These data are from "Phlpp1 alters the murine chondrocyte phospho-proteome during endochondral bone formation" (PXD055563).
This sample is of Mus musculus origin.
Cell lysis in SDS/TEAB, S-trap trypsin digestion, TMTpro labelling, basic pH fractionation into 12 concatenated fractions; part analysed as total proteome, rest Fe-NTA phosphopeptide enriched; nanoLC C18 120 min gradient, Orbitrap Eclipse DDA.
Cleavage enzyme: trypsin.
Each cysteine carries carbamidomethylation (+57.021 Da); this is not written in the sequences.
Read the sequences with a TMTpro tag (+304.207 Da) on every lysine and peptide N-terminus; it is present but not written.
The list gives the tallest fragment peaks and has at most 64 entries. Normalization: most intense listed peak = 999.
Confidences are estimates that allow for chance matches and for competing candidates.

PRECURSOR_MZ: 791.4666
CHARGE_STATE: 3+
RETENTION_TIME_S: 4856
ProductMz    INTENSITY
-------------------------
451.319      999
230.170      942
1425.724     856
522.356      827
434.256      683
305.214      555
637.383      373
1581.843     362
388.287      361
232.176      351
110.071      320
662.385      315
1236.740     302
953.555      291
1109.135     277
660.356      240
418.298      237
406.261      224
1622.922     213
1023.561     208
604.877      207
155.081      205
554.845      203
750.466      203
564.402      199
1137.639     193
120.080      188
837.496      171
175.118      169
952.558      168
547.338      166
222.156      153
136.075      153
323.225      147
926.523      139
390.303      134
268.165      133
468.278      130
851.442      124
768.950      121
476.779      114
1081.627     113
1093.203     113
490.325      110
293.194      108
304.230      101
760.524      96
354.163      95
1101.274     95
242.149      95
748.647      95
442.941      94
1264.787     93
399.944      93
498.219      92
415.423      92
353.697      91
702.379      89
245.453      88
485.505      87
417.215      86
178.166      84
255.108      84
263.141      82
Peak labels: 305.214 is cleaved tag, 406.261 is a(1), 434.256 is b(1), 451.319 is y(1), 490.325 is b(3)++, 522.356 is y(2), 547.338 is b(2), 554.845 is b(4)++, 637.383 is y(3), 750.466 is y(4), 837.496 is y(5), 1023.561 is y(7), 1236.740 is b(5), 1622.922 is b(9)
Assignment: ELKEQLGESIDAK (confidence 99%)
Elemental formula: C86[13C]21H181N19[15N]6O33; Calculated mass: 2371.3780 Da; Precursor mass error: -0.0 ppm; Backbone bonds with an ion: 11 of 12; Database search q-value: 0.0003; Protein: Nucleolar RNA helicase 2 (Ddx21, Q9JIK5); Residues: 728-740; Taxon: Mus musculus; Neutral mass: 2371.378 Da; Order not fixed by the main ion series: G7-E8